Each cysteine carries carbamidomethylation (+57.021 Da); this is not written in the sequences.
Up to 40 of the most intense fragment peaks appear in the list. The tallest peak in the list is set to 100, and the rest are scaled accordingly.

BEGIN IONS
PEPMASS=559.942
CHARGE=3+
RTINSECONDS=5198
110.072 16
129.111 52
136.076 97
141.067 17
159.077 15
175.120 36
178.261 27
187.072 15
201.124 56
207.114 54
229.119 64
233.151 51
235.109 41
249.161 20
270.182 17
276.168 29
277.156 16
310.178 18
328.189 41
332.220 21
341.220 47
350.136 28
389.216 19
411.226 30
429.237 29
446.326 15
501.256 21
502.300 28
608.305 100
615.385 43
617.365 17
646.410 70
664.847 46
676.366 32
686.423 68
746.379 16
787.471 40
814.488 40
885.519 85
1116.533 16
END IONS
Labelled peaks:
110.072: immonium H
136.076: immonium Y
159.077: a2
175.120: y1
187.072: b2
276.168: y2
328.189: int LVD
350.136: b3
429.237: int LVDT
501.256: y9++
608.305: y11++
664.847: y12++
676.366: y6
746.379: y13++
1116.533: y10
Top hit: ADYLVDTSHSIAETR [0.99]
Molecular formula: C71H112N20O27
Calculated mass: 1676.8006 Da
Bond coverage: 8 of 14
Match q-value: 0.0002
Neutral mass: 1676.804 Da

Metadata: The sample is from Rhizobium etli CFN 42. Sample details: strain: CFN42; material: bacteroids from root nodules; setting: symbiosis with Phaseolus vulgaris; time: 18 days post-inoculation. Proteins were subjected to digestion with trypsin. For these measurements the instrument was LTQ and fragmentation was done by HCD.